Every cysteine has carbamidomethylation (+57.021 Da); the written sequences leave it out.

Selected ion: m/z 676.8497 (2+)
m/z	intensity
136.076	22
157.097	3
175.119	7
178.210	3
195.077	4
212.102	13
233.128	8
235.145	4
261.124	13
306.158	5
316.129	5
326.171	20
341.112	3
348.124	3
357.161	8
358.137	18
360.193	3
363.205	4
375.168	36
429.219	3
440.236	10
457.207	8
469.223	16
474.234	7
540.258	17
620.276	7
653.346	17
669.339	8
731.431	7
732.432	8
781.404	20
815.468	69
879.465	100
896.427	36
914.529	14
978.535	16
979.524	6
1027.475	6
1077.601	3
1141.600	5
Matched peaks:
669.339,y5
879.465,y7
440.236,y7(2+)
978.535,y8
1141.600,y9
212.102,b2
375.168,b3
474.234,b4
815.468,y7-CH4SO
1077.601,y9-CH4SO
195.077,b2-NH3
357.161,b3-H2O
358.137,b3-NH3
457.207,b4-NH3
233.128,int(PY-CO)
261.124,int(PY)
326.171,int(PLD)
360.193,int(PYV)
620.276,int(PLDM(ox)F)
136.076,Imm-Y
What it could be:
#1 NPYVPLDM(ox)FLK (prob. 0.90)
Modified residues: oxidation on M8
Calculated mass: 1351.6846 Da
Cleavages seen: 4 of 10
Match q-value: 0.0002
Protein's organism: Trichoplusia ni
Order not fixed by the main ion series: N1-P2, P5-L6, D7-K11

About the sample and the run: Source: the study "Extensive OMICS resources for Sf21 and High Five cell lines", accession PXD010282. Species in the dataset: Spodoptera frugiperda and Trichoplusia ni. Sample conditions: strain: High Five; material: cells; extract: tryptic peptides, high pH reversed-phase prefractionated; method: MaxQuant Andromeda peak list, HCD FTMS. The proteins were cleaved with trypsin. Peaks come from MaxQuant's processed lists, in which most multiply charged fragments are given as 1+.